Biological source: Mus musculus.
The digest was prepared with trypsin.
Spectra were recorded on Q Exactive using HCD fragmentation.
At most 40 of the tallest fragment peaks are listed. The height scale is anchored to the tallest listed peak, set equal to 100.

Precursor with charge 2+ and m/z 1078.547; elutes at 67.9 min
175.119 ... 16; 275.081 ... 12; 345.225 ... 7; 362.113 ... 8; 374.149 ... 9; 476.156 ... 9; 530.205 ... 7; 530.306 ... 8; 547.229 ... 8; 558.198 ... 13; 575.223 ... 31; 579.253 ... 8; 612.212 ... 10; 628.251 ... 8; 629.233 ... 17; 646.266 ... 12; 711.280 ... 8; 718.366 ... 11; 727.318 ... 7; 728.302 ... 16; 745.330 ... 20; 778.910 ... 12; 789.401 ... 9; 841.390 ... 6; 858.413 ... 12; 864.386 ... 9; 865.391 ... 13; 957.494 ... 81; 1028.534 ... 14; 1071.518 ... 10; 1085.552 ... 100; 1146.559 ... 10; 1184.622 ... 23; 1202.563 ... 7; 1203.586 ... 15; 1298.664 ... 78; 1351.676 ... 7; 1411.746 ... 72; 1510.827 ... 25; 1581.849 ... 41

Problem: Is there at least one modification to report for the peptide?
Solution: Yes, the peptide carries carbamidomethylation on C3.

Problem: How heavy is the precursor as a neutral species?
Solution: 2155.079 Da, i.e. (m/z − 1.00728) × 2.

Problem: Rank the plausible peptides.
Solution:
#1 SNC[+57.0215]NVAVINVGAPAAGMNAAVR (0.99)

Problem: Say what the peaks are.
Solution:
y1+	175.119
int(NC[+57.0215])	275.081
y3+	345.225
b3+	362.113
int(C[+57.0215]NV)	374.149
b4+	476.156
y5+	530.306
a5+	547.229
b5-NH3+	558.198
b5+	575.223
b6-H2O+	628.251
b6-NH3+	629.233
b6+	646.266
y7+	718.366
b7-H2O+	727.318
b7-NH3+	728.302
b7+	745.330
y8+	789.401
b8-NH3+	841.390
b8+	858.413
y10+	957.494
y11+	1028.534
b10+	1071.518
y12+	1085.552
y13+	1184.622
y14+	1298.664
y15+	1411.746
y16+	1510.827
y17+	1581.849

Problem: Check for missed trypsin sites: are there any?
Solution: The peptide contains none.